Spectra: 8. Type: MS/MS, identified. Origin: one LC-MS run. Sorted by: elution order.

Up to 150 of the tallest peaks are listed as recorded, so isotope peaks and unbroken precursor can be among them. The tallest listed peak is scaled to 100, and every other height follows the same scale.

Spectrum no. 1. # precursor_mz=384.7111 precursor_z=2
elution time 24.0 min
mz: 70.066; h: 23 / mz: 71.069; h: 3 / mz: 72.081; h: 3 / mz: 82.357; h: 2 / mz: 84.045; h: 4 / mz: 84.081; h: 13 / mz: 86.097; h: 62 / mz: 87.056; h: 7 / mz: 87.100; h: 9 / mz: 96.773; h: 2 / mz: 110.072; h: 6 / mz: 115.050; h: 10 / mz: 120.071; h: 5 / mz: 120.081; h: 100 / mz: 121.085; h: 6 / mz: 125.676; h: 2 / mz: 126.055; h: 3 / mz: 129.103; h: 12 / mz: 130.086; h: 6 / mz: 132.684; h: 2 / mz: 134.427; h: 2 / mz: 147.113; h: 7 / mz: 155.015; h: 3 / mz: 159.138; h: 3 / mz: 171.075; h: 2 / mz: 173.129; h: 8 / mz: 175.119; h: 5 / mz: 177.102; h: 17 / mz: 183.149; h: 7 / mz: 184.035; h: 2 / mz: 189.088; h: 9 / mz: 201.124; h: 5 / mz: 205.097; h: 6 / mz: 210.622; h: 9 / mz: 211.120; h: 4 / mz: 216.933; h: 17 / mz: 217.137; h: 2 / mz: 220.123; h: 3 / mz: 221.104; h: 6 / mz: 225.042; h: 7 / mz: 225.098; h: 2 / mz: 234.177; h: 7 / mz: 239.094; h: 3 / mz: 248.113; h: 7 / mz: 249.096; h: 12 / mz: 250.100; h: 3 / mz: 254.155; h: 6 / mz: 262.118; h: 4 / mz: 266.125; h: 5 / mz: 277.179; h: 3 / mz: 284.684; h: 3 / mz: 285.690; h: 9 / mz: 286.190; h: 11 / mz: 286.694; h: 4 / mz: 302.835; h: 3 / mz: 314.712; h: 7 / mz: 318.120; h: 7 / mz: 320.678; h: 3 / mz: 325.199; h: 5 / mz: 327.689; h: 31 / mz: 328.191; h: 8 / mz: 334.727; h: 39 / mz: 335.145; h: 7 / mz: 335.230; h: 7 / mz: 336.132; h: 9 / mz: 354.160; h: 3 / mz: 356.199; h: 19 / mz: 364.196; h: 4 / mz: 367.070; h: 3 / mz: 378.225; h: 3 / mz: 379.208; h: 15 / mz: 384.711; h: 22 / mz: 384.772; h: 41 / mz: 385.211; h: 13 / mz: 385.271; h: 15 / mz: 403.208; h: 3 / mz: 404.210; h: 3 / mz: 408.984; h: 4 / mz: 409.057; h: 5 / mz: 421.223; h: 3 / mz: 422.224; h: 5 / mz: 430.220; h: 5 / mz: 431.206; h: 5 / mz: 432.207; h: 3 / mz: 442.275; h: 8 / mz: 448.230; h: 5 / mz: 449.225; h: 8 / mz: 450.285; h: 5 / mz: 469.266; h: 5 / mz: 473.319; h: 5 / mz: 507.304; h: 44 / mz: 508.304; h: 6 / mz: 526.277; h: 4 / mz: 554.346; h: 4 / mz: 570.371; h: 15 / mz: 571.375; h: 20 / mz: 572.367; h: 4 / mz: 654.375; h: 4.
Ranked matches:
- GGFGFRK - 0.95
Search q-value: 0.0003; Neutral mass: 767.408 Da; Stretches of unproven order: F5-R6
Peak labels: 120.081 [F immonium], 507.304 [y4], 327.689 [y5 2+], 384.711 [precursor 2+], 356.199 [y6 2+], 84.081 [K-NH3 immonium], 385.211 [precursor 2+ iso1], 129.103 [y1-H2O], 286.190 [y2-NH3], 115.050 [b2], 328.191 [y5 2+ iso1], 147.113 [y1], 87.056 [a2], 254.155 [y4 2+], 130.086 [y1-NH3], 508.304 [y4 iso1], 121.085 [F immonium iso1], 450.285 [y3], 262.118 [b3], 654.375 [y5]

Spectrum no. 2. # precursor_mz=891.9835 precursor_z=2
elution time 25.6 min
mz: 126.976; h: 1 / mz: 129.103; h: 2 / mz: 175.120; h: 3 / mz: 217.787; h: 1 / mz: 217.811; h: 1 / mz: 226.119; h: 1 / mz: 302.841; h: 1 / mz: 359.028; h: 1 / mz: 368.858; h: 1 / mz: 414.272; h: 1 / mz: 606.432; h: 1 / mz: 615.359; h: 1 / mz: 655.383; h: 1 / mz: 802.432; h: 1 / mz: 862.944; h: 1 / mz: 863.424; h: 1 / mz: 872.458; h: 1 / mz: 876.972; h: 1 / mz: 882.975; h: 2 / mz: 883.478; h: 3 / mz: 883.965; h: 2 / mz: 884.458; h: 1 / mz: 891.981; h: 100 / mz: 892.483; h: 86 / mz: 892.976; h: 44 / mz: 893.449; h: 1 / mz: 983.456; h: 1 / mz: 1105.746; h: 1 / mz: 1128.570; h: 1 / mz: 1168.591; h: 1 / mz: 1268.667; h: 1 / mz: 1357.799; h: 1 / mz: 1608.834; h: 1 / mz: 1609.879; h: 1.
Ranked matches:
- ISQAVRQQQEQQLAR - 0.90
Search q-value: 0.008; Protein match: Trinucleotide repeat-containing gene 6B protein (Tnrc6b, Q8BKI2); Neutral mass: 1781.952 Da; Stretches of unproven order: I1-R6, Q9-E10, Q11-A14
Peak labels: 891.981 [precursor 2+], 892.483 [precursor 2+ iso1], 883.478 [precursor-NH3 2+], 175.120 [y1], 882.975 [precursor-H2O 2+], 1168.591 [b10], 615.359 [y5], 1128.570 [y9], 1608.834 [b14], 655.383 [b6], 872.458 [y7]

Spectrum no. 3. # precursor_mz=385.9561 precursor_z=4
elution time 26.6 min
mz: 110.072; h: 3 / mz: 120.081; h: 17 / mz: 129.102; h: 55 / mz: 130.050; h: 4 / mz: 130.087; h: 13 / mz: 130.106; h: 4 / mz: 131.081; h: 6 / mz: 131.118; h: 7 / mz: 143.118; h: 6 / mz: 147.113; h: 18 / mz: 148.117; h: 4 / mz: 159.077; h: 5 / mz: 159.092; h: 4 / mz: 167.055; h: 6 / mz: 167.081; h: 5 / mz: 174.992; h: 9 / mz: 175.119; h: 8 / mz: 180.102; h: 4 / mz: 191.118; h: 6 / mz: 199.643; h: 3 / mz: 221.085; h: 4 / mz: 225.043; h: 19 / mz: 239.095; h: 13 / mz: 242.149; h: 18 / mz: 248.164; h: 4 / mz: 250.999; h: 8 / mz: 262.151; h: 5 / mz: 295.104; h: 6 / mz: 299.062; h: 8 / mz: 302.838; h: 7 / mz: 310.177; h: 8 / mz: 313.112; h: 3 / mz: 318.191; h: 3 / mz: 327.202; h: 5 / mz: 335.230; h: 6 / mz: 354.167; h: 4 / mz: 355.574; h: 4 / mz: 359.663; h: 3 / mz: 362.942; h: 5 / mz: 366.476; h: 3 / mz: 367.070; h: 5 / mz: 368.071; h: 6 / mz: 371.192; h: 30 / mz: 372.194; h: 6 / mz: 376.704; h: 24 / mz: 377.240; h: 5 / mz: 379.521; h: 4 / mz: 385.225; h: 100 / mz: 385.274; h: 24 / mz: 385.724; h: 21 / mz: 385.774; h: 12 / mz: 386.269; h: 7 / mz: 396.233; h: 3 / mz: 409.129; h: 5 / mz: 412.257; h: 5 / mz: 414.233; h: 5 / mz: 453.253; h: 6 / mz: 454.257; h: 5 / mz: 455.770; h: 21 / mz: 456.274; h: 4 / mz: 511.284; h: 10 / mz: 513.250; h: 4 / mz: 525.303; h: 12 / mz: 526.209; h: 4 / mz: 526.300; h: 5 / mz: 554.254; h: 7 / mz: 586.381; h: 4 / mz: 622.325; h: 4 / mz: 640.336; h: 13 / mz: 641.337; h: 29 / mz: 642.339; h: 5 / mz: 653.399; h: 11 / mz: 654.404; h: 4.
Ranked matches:
- LQEMESAVKSKYK - 0.99
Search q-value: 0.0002; Protein match: Myosin-9 (Myh9, Q8VDD5); Neutral mass: 1539.795 Da; Stretches of unproven order: L1-Q2, M4-E5, A7-V8, S10-K11
Peak labels: 129.102 [y1-H2O], 371.192 [b3], 641.337 [y11-H2O 2+], 455.770 [y8 2+], 147.113 [y1], 242.149 [b2], 130.087 [y1-NH3], 525.303 [y4], 653.399 [y5], 511.284 [y9-H2O 2+], 310.177 [y2], 372.194 [b3 iso1], 412.257 [y7 2+], 327.202 [y5 2+], 130.106 [y1-H2O iso1], 654.404 [y5 iso1], 456.274 [y8 2+ iso1], 354.167 [b3-NH3], 148.117 [y1 iso1]

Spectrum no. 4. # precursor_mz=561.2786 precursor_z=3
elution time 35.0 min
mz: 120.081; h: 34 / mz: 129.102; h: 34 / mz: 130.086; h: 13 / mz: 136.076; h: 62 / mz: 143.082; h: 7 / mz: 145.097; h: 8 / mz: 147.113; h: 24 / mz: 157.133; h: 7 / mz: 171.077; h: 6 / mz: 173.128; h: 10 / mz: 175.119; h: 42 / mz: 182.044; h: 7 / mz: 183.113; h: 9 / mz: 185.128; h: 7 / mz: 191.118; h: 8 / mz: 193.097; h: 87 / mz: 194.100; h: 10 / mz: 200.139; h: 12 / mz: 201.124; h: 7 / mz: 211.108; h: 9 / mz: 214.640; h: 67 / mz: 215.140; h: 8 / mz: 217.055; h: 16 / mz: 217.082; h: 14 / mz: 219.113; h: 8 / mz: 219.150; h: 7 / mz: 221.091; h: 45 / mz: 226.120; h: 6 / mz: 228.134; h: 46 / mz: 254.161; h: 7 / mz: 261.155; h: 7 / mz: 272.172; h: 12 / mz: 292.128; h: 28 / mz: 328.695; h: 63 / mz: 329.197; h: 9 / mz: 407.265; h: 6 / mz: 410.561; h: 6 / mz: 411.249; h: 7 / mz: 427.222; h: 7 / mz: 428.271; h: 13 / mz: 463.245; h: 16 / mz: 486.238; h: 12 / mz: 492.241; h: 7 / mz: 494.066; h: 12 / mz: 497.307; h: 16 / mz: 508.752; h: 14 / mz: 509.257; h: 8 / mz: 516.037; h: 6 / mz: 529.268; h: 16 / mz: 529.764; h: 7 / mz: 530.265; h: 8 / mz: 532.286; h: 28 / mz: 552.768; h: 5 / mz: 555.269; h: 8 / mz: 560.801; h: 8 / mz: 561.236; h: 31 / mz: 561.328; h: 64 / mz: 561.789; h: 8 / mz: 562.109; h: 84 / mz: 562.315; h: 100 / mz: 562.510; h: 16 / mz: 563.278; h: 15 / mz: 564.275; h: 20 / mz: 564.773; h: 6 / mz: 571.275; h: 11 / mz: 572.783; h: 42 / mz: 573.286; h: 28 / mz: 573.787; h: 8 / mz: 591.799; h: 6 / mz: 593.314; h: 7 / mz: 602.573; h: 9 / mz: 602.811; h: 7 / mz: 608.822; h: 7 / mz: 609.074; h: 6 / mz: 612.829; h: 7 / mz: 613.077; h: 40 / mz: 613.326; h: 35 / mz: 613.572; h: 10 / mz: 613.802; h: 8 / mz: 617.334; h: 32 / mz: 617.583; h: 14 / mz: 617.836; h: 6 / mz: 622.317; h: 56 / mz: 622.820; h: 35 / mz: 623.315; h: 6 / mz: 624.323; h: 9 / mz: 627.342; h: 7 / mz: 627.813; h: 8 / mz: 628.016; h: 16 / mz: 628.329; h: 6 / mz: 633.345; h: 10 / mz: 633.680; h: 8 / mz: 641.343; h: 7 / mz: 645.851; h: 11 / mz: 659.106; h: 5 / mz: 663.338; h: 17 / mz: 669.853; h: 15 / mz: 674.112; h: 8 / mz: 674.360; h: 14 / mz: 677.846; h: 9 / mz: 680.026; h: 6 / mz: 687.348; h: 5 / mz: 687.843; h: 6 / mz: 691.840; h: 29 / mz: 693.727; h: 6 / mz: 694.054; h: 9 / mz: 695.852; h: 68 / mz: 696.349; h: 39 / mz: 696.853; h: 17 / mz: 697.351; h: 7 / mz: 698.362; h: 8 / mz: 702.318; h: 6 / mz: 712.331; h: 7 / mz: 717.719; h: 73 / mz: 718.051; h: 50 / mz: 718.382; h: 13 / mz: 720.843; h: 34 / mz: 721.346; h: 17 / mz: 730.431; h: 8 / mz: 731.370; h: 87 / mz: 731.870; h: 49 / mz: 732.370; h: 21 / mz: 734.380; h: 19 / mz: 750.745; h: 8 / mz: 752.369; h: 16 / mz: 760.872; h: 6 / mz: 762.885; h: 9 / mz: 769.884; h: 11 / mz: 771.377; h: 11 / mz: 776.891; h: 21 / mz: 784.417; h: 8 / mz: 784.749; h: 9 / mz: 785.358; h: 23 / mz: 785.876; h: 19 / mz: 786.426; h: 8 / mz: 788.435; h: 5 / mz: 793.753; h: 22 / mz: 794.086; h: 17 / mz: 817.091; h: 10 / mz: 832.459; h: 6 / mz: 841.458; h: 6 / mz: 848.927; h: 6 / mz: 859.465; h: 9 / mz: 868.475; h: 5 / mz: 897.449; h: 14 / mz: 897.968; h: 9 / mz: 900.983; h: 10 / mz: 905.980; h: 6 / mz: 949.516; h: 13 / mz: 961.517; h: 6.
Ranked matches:
- GYAFVQYANERHAR - 0.99
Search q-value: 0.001; Protein match: RNA-binding protein Raly (Raly, Q64012); Neutral mass: 1680.814 Da; Stretches of unproven order: G1-Y2, A8-A13
Peak labels: 193.097 [a2], 731.370 [y12 2+], 695.852 [y11 2+], 136.076 [Y immonium], 622.317 [y10 2+], 731.870 [y12 2+ iso1], 221.091 [b2], 572.783 [y9 2+], 175.119 [y1], 696.349 [y11 2+ iso1], 622.820 [y10 2+ iso1], 120.081 [F immonium], 292.128 [b3], 573.286 [y9 2+ iso1], 732.370 [y12 2+ iso2], 564.275 [y9-NH3 2+], 696.853 [y11 2+ iso2], 508.752 [y8 2+], 194.100 [a2 iso1], 555.269 [precursor-H2O 3+], 573.787 [y9 2+ iso2], 613.802 [y10-NH3 2+], 509.257 [y8 2+ iso1], 697.351 [y11 2+ iso3], 427.222 [y7 2+], 564.773 [y9-NH3 2+ iso1]

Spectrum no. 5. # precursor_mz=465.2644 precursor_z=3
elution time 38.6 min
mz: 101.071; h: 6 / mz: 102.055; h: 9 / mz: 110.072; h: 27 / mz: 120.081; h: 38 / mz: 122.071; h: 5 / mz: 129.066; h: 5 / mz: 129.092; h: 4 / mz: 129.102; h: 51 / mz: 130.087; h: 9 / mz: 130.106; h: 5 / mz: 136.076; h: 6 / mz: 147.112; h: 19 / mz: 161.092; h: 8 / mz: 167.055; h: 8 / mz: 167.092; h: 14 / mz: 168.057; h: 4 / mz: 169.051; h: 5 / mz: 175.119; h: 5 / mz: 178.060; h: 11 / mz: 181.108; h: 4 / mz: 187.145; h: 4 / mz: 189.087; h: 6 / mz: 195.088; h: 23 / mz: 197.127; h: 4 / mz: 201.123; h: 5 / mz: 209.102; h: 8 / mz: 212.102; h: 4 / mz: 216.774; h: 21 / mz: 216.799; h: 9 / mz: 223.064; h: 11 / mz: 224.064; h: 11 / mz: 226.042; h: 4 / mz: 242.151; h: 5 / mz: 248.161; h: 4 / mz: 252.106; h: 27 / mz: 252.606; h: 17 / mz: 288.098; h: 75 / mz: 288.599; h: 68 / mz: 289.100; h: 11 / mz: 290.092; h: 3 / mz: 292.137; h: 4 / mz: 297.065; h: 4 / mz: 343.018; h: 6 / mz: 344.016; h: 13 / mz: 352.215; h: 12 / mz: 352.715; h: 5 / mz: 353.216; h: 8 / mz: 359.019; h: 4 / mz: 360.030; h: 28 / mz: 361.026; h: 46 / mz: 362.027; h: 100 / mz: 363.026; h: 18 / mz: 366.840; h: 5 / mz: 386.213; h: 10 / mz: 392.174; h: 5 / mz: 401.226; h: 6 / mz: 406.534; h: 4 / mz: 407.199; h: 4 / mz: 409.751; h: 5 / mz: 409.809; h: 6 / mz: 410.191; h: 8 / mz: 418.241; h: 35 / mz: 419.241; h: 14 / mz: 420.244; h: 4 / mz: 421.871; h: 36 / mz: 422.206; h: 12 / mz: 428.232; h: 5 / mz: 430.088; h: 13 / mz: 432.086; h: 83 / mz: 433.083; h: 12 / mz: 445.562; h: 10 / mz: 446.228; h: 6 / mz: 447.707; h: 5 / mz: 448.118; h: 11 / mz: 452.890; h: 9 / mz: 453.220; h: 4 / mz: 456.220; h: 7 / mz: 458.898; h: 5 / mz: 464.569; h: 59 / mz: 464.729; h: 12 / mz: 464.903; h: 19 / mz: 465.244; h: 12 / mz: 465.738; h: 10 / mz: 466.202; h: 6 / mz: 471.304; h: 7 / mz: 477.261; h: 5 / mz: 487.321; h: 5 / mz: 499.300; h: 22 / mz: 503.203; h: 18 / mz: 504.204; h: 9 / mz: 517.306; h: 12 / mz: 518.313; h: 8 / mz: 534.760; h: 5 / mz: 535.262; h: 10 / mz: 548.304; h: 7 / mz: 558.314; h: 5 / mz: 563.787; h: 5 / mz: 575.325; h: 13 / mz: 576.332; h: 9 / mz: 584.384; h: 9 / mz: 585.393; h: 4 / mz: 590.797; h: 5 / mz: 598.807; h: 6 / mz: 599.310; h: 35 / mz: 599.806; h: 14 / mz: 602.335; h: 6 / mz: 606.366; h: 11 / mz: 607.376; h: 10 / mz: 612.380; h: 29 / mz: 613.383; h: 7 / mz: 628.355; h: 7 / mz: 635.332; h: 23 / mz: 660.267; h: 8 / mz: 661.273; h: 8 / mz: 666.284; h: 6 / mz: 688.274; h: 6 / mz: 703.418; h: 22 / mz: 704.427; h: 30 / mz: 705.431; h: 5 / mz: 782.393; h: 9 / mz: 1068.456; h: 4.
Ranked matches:
- RQTLLFSATQTK - 0.90
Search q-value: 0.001; Protein match: Probable ATP-dependent RNA helicase DDX10 (Ddx10, Q80Y44); Neutral mass: 1392.771 Da; Stretches of unproven order: R1-T3, T9-Q10
Peak labels: 129.102 [y1-H2O], 120.081 [F immonium], 612.380 [b5], 635.332 [y6], 499.300 [b4], 147.112 [y1], 386.213 [b3], 782.393 [y7], 584.384 [a5], 130.087 [y1-NH3], 548.304 [y5], 613.383 [b5 iso1], 471.304 [a4], 101.071 [Q immonium], 477.261 [y4], 130.106 [y1-H2O iso1], 248.161 [y2]

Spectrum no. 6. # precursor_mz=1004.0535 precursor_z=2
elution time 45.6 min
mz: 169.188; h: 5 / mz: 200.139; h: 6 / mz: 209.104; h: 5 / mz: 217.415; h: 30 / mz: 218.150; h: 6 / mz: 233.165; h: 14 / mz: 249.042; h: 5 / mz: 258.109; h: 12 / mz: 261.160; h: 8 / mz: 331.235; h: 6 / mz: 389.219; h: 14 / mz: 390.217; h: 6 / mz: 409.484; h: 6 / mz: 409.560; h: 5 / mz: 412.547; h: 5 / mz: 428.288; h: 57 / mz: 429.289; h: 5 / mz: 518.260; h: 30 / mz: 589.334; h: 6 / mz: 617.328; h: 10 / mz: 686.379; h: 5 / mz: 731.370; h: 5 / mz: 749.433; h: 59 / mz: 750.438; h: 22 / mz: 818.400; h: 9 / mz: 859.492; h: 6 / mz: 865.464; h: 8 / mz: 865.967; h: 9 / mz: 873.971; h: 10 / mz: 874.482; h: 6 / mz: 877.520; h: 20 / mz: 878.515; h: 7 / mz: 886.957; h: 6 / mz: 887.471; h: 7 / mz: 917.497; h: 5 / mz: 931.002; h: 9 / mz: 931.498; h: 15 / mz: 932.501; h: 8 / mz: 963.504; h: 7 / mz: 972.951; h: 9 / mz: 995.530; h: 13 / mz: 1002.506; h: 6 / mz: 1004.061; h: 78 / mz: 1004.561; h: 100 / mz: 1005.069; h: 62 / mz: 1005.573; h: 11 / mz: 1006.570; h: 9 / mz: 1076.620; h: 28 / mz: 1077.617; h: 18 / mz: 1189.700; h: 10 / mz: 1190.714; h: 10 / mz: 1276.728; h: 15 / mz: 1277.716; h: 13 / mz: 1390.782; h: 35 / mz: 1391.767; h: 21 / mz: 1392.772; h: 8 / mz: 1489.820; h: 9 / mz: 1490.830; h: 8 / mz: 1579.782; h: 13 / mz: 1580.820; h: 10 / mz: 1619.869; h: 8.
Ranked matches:
- FLQEVNSLAQKPSHPLAK - 0.99
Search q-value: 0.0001; Protein match: HECT domain E3 ubiquitin protein ligase 4 (Hectd4, E9Q2E4); Neutral mass: 2006.092 Da; Stretches of unproven order: F1-L2, A9-Q10, P12-H14
Peak labels: 1004.561 [precursor 2+ iso1], 1004.061 [precursor 2+], 1005.069 [precursor 2+ iso2], 749.433 [y7], 428.288 [y4], 1390.782 [y13], 518.260 [b4], 1076.620 [y10], 750.438 [y7 iso1], 877.520 [y8], 1077.617 [y10 iso1], 1276.728 [y12], 931.498 [b8], 389.219 [b3], 233.165 [a2], 995.530 [precursor-NH3 2+], 258.109 [int(QE)], 1005.573 [precursor 2+ iso3], 617.328 [b5], 1189.700 [y11], 873.971 [y16 2+], 1489.820 [y14], 931.002 [b17 2+], 818.400 [b7], 865.967 [y16-NH3 2+ iso1], 932.501 [b8 iso1], 1490.830 [y14 iso1], 865.464 [y16-NH3 2+], 261.160 [b2], 878.515 [y8 iso1], 886.957 [b16-NH3 2+], 589.334 [a5], 331.235 [y3], 200.139 [y2-H2O], 218.150 [y2], 429.289 [y4 iso1], 731.370 [b6]

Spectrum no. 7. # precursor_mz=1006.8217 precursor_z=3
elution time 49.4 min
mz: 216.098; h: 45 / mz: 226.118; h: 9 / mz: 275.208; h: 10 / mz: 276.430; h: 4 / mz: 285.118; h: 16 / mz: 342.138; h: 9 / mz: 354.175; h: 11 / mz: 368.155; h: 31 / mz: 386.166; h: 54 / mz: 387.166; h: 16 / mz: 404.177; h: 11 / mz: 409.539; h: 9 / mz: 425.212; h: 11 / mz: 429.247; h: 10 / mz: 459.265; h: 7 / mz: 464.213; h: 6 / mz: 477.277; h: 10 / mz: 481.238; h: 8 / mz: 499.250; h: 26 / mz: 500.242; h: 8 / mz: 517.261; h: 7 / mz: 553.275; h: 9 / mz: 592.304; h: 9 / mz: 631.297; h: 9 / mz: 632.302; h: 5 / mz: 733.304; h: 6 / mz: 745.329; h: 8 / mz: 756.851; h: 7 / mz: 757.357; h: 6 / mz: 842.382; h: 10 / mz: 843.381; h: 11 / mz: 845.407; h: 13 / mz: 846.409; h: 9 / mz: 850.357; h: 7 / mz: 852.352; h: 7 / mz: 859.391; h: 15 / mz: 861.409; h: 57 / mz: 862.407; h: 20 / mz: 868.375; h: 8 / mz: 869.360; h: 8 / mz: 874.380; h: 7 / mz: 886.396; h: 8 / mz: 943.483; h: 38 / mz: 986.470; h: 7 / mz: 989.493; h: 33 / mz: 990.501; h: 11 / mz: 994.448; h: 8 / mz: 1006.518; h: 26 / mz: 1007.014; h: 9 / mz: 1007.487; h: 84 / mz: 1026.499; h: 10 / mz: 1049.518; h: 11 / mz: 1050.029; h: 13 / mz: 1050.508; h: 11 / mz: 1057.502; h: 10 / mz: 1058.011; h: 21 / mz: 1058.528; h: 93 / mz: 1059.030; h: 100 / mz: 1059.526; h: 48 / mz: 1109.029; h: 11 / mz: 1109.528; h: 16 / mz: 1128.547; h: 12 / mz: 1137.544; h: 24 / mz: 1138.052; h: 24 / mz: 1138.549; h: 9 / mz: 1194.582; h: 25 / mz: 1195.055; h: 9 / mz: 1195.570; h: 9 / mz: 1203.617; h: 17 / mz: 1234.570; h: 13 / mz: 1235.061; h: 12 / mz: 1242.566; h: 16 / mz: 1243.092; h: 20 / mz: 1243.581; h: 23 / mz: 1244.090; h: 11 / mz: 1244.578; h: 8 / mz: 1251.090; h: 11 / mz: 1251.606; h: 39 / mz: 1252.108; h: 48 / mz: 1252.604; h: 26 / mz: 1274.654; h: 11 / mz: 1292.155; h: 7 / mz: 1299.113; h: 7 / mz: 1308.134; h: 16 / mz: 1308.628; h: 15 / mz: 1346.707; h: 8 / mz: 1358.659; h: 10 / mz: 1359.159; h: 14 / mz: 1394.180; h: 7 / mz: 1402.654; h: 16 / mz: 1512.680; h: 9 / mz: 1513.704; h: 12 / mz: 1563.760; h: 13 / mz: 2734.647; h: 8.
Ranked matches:
- NTSTINNGTPQQAQSMAATIKPGDDW(ox)KK - 0.98
Protein match: Probable ATP-dependent RNA helicase DDX6 (Ddx6, P54823); Neutral mass: 3017.443 Da; Stretches of unproven order: N1-T2, P10-Q11, Q12-Q14, S15-A17, T19-I20, P22-G23
Peak labels: 1059.030 [y19 2+ iso1], 1058.528 [y19 2+], 861.409 [y7], 386.166 [b4-H2O], 1059.526 [y19 2+ iso2], 1252.108 [y23 2+ iso1], 216.098 [b2], 1251.606 [y23 2+], 989.493 [y8], 499.250 [b5-H2O], 1252.604 [y23 2+ iso2], 1194.582 [y22 2+], 1137.544 [y21 2+], 1138.052 [y21 2+ iso1], 862.407 [y7 iso1], 1243.092 [y23-NH3 2+], 1203.617 [y10], 1109.528 [y20 2+ iso1], 387.166 [b4-H2O iso1], 285.118 [b3-H2O], 1308.134 [y24 2+], 1308.628 [y24 2+ iso1], 1359.159 [y25 2+ iso1], 1563.760 [y14], 1128.547 [b11], 990.501 [y8 iso1], 843.381 [y7-H2O], 354.175 [y5 2+], 1049.518 [y19-H2O 2+], 425.212 [int(PQQA)], 1274.654 [y11], 1109.029 [y20 2+], 404.177 [b4], 477.277 [y3], 1358.659 [y25 2+], 275.208 [y2], 631.297 [b6], 592.304 [y4], 226.118 [int(PQ)], 1138.549 [y21 2+ iso2], 886.396 [b9-NH3], 500.242 [b5-NH3], 745.329 [b7], 1299.113 [y24-H2O 2+], 459.265 [y3-H2O], 517.261 [b5], 632.302 [b6 iso1]

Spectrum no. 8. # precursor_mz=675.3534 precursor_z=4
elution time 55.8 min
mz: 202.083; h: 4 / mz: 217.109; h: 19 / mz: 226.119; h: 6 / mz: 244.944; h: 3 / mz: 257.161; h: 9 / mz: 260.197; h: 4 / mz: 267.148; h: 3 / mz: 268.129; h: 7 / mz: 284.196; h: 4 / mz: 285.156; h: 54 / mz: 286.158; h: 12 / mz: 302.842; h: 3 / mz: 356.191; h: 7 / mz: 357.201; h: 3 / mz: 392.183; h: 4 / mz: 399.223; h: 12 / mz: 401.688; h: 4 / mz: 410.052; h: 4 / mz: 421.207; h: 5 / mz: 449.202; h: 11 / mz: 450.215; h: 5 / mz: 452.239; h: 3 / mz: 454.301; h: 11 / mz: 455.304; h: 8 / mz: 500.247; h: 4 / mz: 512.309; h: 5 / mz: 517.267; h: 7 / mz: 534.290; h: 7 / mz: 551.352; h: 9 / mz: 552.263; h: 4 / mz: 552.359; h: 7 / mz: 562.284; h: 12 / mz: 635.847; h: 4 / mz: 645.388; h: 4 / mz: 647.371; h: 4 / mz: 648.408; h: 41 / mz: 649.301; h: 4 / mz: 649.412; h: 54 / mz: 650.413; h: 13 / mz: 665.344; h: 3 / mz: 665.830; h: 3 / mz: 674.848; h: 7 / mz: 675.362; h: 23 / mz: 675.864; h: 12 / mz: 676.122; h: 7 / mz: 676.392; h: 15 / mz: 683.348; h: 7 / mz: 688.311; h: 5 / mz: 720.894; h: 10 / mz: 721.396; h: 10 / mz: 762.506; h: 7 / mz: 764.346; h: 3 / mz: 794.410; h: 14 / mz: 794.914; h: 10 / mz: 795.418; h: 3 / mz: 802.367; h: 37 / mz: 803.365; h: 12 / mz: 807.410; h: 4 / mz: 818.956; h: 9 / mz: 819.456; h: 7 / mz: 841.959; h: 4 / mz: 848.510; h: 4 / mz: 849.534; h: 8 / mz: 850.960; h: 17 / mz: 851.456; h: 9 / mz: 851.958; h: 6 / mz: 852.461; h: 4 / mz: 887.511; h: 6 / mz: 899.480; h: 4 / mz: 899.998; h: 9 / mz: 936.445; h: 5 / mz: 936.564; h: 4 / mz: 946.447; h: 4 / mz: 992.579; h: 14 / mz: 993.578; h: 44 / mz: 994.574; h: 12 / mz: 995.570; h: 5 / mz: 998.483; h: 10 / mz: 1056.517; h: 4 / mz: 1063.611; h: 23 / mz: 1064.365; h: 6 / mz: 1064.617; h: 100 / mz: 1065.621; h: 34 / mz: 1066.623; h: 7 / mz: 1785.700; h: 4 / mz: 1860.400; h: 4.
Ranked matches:
- (ac)-STARTENPVIM(ox)GLSSQNGQLRGPVK - 0.90
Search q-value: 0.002; Protein match: Probable ATP-dependent RNA helicase DDX6 (Ddx6, P54823); Neutral mass: 2697.384 Da; Stretches of unproven order: S1-N7, G12-L13, S14-K25
Peak labels: 802.367 [b7], 850.960 [y16 2+], 794.410 [y15 2+], 803.365 [b7 iso1], 794.914 [y15 2+ iso1], 720.894 [y14 2+], 721.396 [y14 2+ iso1], 998.483 [b9], 851.456 [y16 2+ iso1], 818.956 [y16-CH4SO 2+], 819.456 [y16-CH4SO 2+ iso1], 851.958 [y16 2+ iso2], 450.215 [b8 2+], 841.959 [y16-H2O 2+], 635.847 [y12 2+], 401.688 [b7 2+], 852.461 [y16 2+ iso3], 795.418 [y15 2+ iso2]

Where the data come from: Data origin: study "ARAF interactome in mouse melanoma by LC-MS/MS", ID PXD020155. Derived from Mus musculus. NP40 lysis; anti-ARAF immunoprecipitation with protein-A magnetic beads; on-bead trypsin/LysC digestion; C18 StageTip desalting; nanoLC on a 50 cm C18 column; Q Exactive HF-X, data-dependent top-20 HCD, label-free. The sample: strain: NRAS-mutated mouse melanoma cells; material: cultured melanoma cells; medium: HAM F-12 with 10% fetal bovine serum; extract: anti-ARAF immunoprecipitation, on-bead tryptic digest. Protein digestion was performed with trypsin. Fragmentation was carried out by HCD, with Q Exactive HF-X as the instrument.